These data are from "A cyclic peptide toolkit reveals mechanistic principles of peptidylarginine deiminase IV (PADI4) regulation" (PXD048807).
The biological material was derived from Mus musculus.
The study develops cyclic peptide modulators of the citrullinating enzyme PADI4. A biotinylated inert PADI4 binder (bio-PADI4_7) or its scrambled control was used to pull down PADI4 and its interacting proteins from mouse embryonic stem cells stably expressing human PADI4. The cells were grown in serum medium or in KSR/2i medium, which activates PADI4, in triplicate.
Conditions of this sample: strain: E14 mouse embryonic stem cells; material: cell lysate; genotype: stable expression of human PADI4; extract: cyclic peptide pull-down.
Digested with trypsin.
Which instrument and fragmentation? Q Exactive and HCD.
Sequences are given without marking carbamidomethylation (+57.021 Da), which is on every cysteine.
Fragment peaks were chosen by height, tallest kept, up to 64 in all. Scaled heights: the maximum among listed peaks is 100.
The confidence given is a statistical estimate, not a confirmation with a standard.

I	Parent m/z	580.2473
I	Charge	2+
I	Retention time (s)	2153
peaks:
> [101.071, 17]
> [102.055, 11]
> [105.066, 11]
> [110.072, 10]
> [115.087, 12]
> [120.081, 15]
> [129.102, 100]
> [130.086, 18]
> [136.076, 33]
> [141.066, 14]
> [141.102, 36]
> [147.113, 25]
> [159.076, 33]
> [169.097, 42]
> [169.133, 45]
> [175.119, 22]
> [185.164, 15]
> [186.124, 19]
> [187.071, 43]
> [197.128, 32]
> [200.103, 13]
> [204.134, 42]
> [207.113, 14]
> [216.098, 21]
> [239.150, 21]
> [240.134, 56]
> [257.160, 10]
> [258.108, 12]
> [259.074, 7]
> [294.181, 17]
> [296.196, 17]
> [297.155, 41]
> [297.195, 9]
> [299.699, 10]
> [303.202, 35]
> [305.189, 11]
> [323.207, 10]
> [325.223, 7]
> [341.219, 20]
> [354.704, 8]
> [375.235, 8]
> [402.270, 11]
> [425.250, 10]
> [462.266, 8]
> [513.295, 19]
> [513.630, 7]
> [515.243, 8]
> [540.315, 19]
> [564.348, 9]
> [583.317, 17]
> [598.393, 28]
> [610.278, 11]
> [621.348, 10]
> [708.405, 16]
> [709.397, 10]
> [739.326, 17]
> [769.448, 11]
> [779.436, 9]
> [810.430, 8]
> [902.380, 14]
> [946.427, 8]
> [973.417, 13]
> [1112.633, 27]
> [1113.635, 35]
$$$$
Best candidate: GEAYENSDFK 99%
Modified residues: none | Elemental formula: C50H70N12O20 | Monoisotopic mass: 1158.4829 Da | Matched intensity: 29% | Cleavages seen: 6 of 9 | Protein match: G-protein coupled receptor-associated sorting protein 1 (Gprasp1, Q5U4C1) | Residues: 181-190 | Organism: Mus musculus | Residues whose order the peaks leave open: G1-E2, N6-D8
Peak labels:
102.055 → imm(E)
120.081 → imm(F)
129.102 → y1-H2O
130.086 → y1-NH3
136.076 → imm(Y)
147.113 → y1
159.076 → a2
187.071 → b2
258.108 → b3
294.181 → y2
610.278 → y5
739.326 → y6
902.380 → y7
973.417 → y8
Probably mixed in: SQKPVPAAPAQKPGTSTAPVVVGK, 4+, precursor 579.58. Ions: y2 204.134, b2 216.098, y3 303.202, y4 402.270, b5 540.315, y6 598.393, b7 708.405, b8 779.436, y12 1112.633